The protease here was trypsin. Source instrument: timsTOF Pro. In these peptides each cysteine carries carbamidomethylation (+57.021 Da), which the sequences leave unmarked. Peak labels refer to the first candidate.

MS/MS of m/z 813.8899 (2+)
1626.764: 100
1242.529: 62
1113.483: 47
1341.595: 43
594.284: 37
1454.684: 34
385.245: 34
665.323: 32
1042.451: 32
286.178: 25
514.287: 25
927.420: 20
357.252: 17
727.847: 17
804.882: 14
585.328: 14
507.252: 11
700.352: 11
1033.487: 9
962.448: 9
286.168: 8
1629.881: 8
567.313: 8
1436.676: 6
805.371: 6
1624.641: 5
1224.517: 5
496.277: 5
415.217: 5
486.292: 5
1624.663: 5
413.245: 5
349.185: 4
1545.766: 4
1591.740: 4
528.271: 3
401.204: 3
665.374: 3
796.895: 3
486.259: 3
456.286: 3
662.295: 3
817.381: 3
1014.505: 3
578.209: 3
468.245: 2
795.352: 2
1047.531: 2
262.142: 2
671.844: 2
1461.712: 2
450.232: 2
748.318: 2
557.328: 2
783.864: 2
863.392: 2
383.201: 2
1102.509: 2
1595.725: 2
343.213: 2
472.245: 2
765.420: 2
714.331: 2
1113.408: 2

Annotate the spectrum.
1626.764  parent
1242.529  y12
1113.483  y11
1341.595  y13
594.284  y6
1454.684  y14
385.245  b4
665.323  y7
1042.451  y10
286.178  b3
514.287  b5
927.420  y9
357.252  a4
727.847  y14++
804.882  parent-H2O++
585.328  b6
507.252  y5
700.352  b7
1033.487  b10
962.448  b9
567.313  b6-H2O
1436.676  y14-H2O
805.371  parent-NH3++
1224.517  y12-H2O
496.277  b5-H2O
486.292  a5
349.185  y3
662.295  y13-H2O++
450.232  y4
557.328  a6
1102.509  b11-H2O

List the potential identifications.
TALVEADDFASGTSSR, 99%

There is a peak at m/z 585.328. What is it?
The peak at m/z 585.328 is the ion b6, which here means the first 6 residues (TALVEA), charge 1+.

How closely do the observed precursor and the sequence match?
The calculated m/z comes out at 813.8839, for an error of +7.3 ppm.

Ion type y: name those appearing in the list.
y3, y4, y5, y6, y7, y9, y10, y11, y12, y13 and y14.

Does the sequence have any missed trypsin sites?
It has none.